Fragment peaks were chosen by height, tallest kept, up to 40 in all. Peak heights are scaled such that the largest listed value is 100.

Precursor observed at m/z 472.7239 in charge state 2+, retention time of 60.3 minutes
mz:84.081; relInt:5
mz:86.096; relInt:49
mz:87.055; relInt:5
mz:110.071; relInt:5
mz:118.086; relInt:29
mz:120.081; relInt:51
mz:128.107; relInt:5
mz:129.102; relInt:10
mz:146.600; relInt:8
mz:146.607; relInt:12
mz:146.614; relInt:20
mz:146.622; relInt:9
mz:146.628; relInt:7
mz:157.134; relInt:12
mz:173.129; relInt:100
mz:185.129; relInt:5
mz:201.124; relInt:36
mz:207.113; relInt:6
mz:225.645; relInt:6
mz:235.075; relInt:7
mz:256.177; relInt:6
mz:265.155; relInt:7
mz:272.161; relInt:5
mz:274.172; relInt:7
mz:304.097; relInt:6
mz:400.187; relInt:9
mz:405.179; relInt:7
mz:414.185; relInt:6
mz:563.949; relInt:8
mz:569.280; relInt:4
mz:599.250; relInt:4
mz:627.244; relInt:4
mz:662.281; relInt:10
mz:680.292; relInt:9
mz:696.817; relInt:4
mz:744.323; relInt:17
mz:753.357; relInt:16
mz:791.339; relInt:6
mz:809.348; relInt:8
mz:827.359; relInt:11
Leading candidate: SIASSM[+15.9949]SFV
Confidence: 0.99
Alternatives: n/a
Precursor mass error: +1.2 ppm | Matched intensity: 66% | Bond coverage: 4 of 8 | Neutral mass: 943.433 Da | Residues whose order the peaks leave open: S1-I2, S4-S7
Peak identities:
y1: 118.086
y2: 265.155
y7: 744.323
b2: 201.124
b3: 272.161
b7: 680.292
b8: 827.359
b7-H2O: 662.281
b8-H2O: 809.348
a2: 173.129
internal IA-CO: 157.134
internal IA: 185.129
internal SM[+15.9949]: 235.075
Imm-L/I: 86.096
Imm-F: 120.081

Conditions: Species sampled: Homo sapiens. Was there a digestion step? No, the peptides were measured without protease treatment. Measured on Orbitrap Fusion (HCD).